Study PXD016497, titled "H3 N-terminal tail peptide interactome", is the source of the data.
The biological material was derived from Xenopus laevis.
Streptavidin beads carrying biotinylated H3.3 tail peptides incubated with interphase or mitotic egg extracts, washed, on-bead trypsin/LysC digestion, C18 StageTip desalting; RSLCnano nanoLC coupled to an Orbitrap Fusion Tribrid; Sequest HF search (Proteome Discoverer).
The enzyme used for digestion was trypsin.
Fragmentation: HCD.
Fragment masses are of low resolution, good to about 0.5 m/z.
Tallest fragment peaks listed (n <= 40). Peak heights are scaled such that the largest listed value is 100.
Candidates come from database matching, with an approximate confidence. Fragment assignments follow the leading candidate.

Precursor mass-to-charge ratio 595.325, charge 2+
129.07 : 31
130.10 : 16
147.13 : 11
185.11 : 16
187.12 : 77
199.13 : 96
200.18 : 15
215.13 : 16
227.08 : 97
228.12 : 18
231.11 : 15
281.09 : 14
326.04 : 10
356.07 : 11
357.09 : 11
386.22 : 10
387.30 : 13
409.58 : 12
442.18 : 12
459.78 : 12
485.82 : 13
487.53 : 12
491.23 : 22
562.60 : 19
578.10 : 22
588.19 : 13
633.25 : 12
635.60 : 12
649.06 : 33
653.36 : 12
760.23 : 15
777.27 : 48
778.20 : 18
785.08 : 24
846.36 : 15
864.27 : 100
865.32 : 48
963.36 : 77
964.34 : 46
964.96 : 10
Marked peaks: y1-H2O (129.07); y1 (147.13); a2 (199.13); b2 (227.08); b3 (326.04); a5 (442.18); y4 (491.23); y5 (578.10); y6 (649.06); y8-NH3 (760.23); y8 (777.27); y8 M+1 (778.20); y9 (864.27); y9 M+1 (865.32); y10 (963.36); y10 M+1 (964.34)
Match: LLVSGAASSQEK
Match probability: 0.99
Other contenders: none
Calculated mass: 1188.6350 Da
Explained intensity: 63%
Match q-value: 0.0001
Residues the ladder does not order: G5-A6, S9-E11